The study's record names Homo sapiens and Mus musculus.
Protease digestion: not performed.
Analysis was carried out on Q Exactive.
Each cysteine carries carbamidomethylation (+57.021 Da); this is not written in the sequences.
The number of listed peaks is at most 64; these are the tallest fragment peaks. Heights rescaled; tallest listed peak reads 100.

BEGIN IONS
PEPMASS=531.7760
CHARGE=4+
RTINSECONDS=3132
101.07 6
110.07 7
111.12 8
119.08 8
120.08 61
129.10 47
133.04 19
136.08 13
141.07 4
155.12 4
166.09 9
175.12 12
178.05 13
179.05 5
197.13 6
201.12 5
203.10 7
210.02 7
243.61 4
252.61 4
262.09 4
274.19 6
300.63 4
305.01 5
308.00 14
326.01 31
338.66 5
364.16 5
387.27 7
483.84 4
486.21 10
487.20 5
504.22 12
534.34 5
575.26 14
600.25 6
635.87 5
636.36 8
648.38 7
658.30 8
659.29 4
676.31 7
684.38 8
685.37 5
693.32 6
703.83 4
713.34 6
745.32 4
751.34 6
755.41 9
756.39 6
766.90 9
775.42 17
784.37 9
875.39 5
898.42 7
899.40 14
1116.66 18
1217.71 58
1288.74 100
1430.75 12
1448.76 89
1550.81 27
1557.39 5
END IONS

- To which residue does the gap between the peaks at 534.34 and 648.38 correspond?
  They sit 114.04 apart, and that matches asparagine (N) (residue mass 114.04).

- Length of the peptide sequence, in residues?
  18 amino acid residues.

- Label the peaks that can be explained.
  175.12,y1
274.19,y2
387.27,y3
534.34,y4
648.38,y5
1116.66,y9
1217.71,y10
1288.74,y11
1448.76,y12
775.42,y13^2
504.22,b4
252.61,b4^2
575.26,b5
676.31,b6
338.66,b6^2
635.87,y11-18^2
636.36,y11-17^2
1430.75,y12-18
766.90,y13-17^2
486.21,b4-18
487.20,b4-17
243.61,b4-18^2
658.30,b6-18
659.29,b6-17
262.09,internal TC
101.07,Imm-Q
120.08,Imm-F
133.04,Imm-C(cam)

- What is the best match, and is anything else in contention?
    KCNTATCATQRLANFLVR [0.99]

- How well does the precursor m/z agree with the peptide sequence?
  Compared with the calculated m/z (531.7755), the error amounts to +1.0 ppm.

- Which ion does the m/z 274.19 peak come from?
  At m/z 274.19: y2, corresponding to the last 2 residues (VR), charge 1+.